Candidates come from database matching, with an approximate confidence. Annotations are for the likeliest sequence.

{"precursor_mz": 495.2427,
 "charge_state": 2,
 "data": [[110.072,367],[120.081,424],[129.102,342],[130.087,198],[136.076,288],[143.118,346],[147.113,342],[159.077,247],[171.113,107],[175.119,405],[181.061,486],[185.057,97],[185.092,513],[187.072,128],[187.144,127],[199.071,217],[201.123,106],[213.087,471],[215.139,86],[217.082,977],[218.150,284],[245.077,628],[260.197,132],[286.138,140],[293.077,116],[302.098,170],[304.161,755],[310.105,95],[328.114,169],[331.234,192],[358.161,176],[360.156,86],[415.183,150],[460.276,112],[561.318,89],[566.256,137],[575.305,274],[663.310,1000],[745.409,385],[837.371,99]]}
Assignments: 129.10 [y_1-H2O]; 130.09 [y_1-NH3]; 147.11 [y_1]; 201.12 [y_2-NH3]; 217.08 [a_2]; 218.15 [y_2]; 245.08 [b_2]; 286.14 [internal GID]; 302.10 [b_3]; 331.23 [y_3]; 358.16 [internal IDE]; 415.18 [b_4]; 460.28 [y_4]; 575.31 [y_5]; 745.41 [y_7]
Proposed peptide: DEGIDELAK
Confidence in the match: 99%
Elemental formula: C41H68N10O18
Monoisotopic mass: 988.4713 Da
Share of listed intensity explained: 39%
Bonds covered: 7 of 8
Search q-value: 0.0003
Neutral mass: 988.471 Da
Residues whose order the peaks leave open: D1-E2

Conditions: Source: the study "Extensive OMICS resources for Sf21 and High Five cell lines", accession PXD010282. Species listed for the study: Spodoptera frugiperda and Trichoplusia ni. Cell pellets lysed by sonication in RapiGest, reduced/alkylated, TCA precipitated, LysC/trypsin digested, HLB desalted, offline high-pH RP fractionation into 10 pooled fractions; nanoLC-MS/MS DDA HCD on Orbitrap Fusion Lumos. Sample details: strain: Sf21; material: cells; extract: tryptic peptides, high pH reversed-phase prefractionated; method: MaxQuant Andromeda peak list, HCD FTMS. Proteolysis was carried out with trypsin. The software merged each recognised isotope cluster into one peak at charge 1.